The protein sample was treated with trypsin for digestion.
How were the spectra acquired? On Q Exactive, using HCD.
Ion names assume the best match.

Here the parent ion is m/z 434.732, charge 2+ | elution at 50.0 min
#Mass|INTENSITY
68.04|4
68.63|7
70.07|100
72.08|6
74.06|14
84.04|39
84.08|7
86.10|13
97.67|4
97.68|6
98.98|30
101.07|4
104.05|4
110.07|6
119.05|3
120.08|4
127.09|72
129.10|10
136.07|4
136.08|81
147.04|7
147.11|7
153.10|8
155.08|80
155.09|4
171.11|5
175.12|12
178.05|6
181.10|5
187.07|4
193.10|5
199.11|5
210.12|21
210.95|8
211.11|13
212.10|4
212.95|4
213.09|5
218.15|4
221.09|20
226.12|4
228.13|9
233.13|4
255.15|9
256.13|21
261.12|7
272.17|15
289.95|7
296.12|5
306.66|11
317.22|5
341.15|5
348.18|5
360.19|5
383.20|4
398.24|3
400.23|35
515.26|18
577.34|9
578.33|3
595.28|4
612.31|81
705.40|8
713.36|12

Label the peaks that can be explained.
y1 +K (147.11) | y2 +A (218.15) | y3 +V (317.22) | y5 +PY (577.34) | y7 +GA (705.40) | b2 +YG (221.09) | y1-H2O (129.10) | a2 (193.10) | internal GAP (226.12) | internal PYV (360.19) | immonium P (70.07) | immonium V (72.08) | immonium K-NH3 (84.08) | immonium Y (136.08)

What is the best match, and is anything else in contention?
YGAPYVAK, 99%